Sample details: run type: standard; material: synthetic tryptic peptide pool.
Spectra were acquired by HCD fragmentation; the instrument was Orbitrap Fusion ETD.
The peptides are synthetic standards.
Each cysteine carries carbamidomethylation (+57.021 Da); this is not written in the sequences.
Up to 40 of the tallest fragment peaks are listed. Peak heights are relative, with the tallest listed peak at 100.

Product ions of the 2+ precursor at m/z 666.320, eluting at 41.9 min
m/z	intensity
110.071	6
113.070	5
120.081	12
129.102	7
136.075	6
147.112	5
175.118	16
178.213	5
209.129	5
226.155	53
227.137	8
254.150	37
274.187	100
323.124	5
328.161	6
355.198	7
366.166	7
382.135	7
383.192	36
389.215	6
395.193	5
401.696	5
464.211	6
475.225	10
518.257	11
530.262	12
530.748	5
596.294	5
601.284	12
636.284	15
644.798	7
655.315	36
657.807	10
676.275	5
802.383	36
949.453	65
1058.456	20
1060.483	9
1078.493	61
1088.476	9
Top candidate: [Delta:H(2)C(2)]-NLEFFHEDVR (0.85)
Calculated monoisotopic mass: 1330.6306 Da
Share of listed intensity explained: 85%
Bond coverage: 9 of 9
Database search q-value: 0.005
Marked peaks:
H immonium 110.071
a(1) 113.070
F immonium 120.081
y(1) 175.118
a(2) 226.155
b(2) 254.150
y(2) 274.187
y(5)^2 328.161
a(3) 355.198
b(3)-NH3 366.166
internal-HED 382.135
b(3) 383.192
y(3) 389.215
y(6)^2 401.696
y(7)^2 475.225
y(4) 518.257
b(4) 530.262
y(8)-H2O^2 530.748
y(9)^2 596.294
y(5) 655.315
precursor-NH3^2 657.807
y(6) 802.383
y(7) 949.453
b(8) 1058.456
y(8)-H2O 1060.483
y(8) 1078.493